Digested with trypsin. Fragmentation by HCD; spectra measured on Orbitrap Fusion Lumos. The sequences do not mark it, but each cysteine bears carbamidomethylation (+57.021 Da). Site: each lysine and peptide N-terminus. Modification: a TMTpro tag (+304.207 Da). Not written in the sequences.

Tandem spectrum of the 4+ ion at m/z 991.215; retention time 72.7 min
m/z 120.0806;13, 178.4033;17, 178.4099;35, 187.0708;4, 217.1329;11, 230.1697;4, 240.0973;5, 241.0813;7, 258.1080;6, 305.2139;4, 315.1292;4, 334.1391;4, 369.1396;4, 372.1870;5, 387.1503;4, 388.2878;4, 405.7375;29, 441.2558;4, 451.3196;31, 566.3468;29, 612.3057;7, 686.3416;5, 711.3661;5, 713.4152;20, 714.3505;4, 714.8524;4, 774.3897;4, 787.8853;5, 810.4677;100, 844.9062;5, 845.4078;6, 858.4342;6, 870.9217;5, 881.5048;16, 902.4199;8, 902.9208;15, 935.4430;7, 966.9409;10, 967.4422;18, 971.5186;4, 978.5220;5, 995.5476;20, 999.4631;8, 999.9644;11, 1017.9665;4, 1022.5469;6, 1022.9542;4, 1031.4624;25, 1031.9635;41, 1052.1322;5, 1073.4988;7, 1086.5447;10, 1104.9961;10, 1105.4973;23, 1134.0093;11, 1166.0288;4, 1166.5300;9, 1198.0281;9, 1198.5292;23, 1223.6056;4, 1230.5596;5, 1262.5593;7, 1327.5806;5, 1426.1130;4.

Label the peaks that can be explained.
y1 451.3196
y2 566.3468
y3 713.4152
y4 810.4677
y4^2 405.7375
y5 881.5048
y5^2 441.2558
y6 995.5476
b4 711.3661
b5 858.4342
b6 971.5186
b7 1086.5447
b8 1223.6056
b8^2 612.3057
b10^2 714.3505
b11^2 787.8853
b12^2 844.9062
b13^2 902.4199
b14^2 966.9409
b15^2 1031.4624
b16^2 1104.9961
b18^2 1198.0281
y6-17 978.5220
b7-64 1022.5469
b15-17^2 1022.9542
b22-17^2 1426.1130
internal GE 187.0708
internal EQ-18 240.0973
internal EQ 258.1080
internal GEQ 315.1292
internal EFG 334.1391
internal EQE-18 369.1396
internal SVNA 372.1870
internal EQE 387.1503
imm. F 120.0806
intact tag 305.2139
b10^2+i 714.8524
b12^2+i 845.4078
b13^2+i 902.9208
b14^2+i 967.4422
b15^2+i 1031.9635
b16^2+i 1105.4973
b18^2+i 1198.5292

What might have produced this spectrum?
  M(ox)TSAFIDHFGFNDEEFGEQEESVNAPFDK, confident